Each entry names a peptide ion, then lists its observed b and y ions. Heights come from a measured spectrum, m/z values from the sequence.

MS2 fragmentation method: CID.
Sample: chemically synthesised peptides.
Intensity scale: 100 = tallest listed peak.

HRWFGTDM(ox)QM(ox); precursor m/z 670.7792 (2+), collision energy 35
  900.411 | 100 "b7+"
  588.256 | 95 "b9++"
  627.315 | 67 "b4+"
  294.167 | 43 "b2+"
  441.147 | 43 "y3+"
  556.174 | 43 "y4+"
  1047.447 | 43 "b8+"
  714.243 | 29 "y6+"
  524.227 | 19 "b8++"
  861.312 | 19 "y7+"
  480.247 | 14 "b3+"
  785.384 | 14 "b6+"
  657.222 | 10 "y5+"
  684.336 | 10 "b5+"
  1175.505 | 10 "b9+"
  1203.492 | 10 "y9+"
  602.250 | 5 "y9++"

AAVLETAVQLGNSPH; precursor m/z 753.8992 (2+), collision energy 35
  996.572 | 100 "b10+"
  511.226 | 86 "y5+"
  1167.637 | 85 "b12+"
  624.310 | 62 "y6+"
  851.437 | 56 "y8+"
  1053.594 | 55 "b11+"
  340.162 | 41 "y3+"
  883.488 | 40 "b9+"
  454.204 | 39 "y4+"
  656.361 | 38 "b7+"
  1254.669 | 26 "b13+"
  1023.522 | 22 "y10+"
  922.474 | 18 "y9+"
  512.265 | 16 "y10++"
  253.130 | 15 "y2+"
  1152.564 | 12 "y11+"
  585.324 | 11 "b6+"
  484.277 | 10 "b5+"
  633.328 | 9 "y12++"
  355.234 | 4 "b4+"
  242.150 | 3 "b3+"
  682.862 | 3 "y13++"
  718.381 | 3 "y14++"
  1265.648 | 3 "y12+"
  1351.722 | 1 "b14+"

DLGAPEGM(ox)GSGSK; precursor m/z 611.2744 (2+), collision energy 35
  865.372 | 100 "y9+"
  357.177 | 33 "b4+"
  433.190 | 31 "y9++"
  286.140 | 25 "b3+"
  497.219 | 13 "y11++"
  229.118 | 9 "b2+"
  993.431 | 9 "y11+"
  468.708 | 6 "y10++"
  639.277 | 4 "y7+"
  583.272 | 3 "b6+"
  435.220 | 2 "y5+"
  553.761 | 2 "y12++"
  936.409 | 2 "y10+"
  582.255 | 1 "y6+"
  640.294 | 1 "b7+"
  768.319 | 1 "y8+"

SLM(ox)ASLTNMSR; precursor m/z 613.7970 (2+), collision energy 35
  513.739 | 100 "y9++"
  608.282 | 39 "y5+"
  808.398 | 39 "y7+"
  879.435 | 38 "y8+"
  721.366 | 30 "y6+"
  507.234 | 28 "y4+"
  720.360 | 13 "b7+"
  1026.471 | 13 "y9+"
  506.228 | 12 "b5+"
  419.196 | 11 "b4+"
  965.443 | 11 "b9+"
  262.151 | 9 "y2+"
  393.191 | 9 "y3+"
  348.159 | 8 "b3+"
  1052.475 | 5 "b10+"
  834.403 | 4 "b8+"
  570.281 | 3 "y10++"
  175.119 | 1 "y1+"
  201.123 | 1 "b2+"

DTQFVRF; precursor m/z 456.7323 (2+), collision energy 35
  568.324 | 100 "y4+"
  322.187 | 68 "y2+"
  348.695 | 63 "y5++"
  421.256 | 48 "y3+"
  696.383 | 46 "y5+"
  747.378 | 42 "b6+"
  374.193 | 33 "b6++"
  591.277 | 33 "b5+"
  492.209 | 25 "b4+"
  166.086 | 20 "y1+"
  217.082 | 18 "b2+"
  345.140 | 14 "b3+"
  399.219 | 10 "y6++"

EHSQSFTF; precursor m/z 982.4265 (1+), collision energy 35
  716.300 | 100 "b6+"
  817.348 | 83 "b7+"
  482.199 | 10 "b4+"
  569.231 | 7 "b5+"
  629.293 | 7 "y5+"
  501.234 | 6 "y4+"
  853.384 | 3 "y7+"
  354.141 | 2 "b3+"
  414.202 | 2 "y3+"

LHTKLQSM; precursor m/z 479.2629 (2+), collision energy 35
  707.376 | 100 "y6+"
  251.150 | 71 "b2+"
  422.721 | 62 "y7++"
  404.737 | 13 "b7++"
  721.436 | 13 "b6+"
  237.090 | 12 "y2+"
  352.198 | 9 "b3+"
  606.328 | 9 "y5+"
  593.377 | 4 "b5+"
  150.058 | 3 "y1+"
  365.149 | 3 "y3+"
  808.468 | 3 "b7+"
  844.435 | 2 "y7+"
  361.221 | 1 "b6++"

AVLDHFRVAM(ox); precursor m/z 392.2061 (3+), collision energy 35
  502.753 | 100 "y8++"
  171.113 | 6 "b2+"
  552.287 | 4 "y9++"
  446.211 | 3 "y7++"

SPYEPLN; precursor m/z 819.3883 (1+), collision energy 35
  343.198 | 100 "y3+"
  477.198 | 84 "b4+"
  687.335 | 69 "b6+"
  472.240 | 12 "y4+"
  348.155 | 9 "b3+"
  635.304 | 9 "y5+"
  574.251 | 6 "b5+"
  246.145 | 4 "y2+"
  732.356 | 3 "y6+"